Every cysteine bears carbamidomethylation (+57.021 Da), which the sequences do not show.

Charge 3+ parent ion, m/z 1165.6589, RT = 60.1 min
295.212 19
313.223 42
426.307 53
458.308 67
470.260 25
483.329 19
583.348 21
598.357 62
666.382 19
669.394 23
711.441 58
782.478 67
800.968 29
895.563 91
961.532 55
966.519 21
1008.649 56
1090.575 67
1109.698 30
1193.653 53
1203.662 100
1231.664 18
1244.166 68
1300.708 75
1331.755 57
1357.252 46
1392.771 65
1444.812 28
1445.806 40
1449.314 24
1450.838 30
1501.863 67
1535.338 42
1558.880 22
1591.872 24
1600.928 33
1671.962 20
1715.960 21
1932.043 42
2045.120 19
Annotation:
458.308,y4
961.532,y9
1090.575,y10 +E
1203.662,y11 +L
1331.755,y12 +K
666.382,y12(2+)
1501.863,y14 +GL
1600.928,y15 +V
800.968,y15(2+)
1715.960,y16 +D
1932.043,y18 +SE
966.519,y18(2+)
2045.120,y19 +I
1193.653,y23(2+)
1244.166,y24(2+) +T
1300.708,y25(2+) +L
1357.252,y26(2+) +I
1392.771,y27(2+) +A
1449.314,y28(2+) +I
1535.338,y30(2+) +GD
1591.872,y31(2+) +L
313.223,b3 +KAI
426.307,b4 +L
483.329,b5 +G
598.357,b6 +D
711.441,b7 +I
782.478,b8 +A
895.563,b9 +I
1008.649,b10 +L
1109.698,b11 +T
669.394,y6-NH3
295.212,b3-H2O
Putative peptide: KAILGDIAILTGGQVISEDVGLKLESTSLDLLGR
Confidence in the match: high
Alternative assignments: n/a
Mods: none
Precursor mass error: -1.7 ppm
Bond coverage: 19 of 33
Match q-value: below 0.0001
Observed mass: 3493.955 Da

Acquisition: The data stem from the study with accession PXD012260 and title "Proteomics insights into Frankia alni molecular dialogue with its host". Organism of origin: Frankia alni ACN14a. The sample: strain: ACN14a. enzyme=trypsin. Recorded on Q Exactive.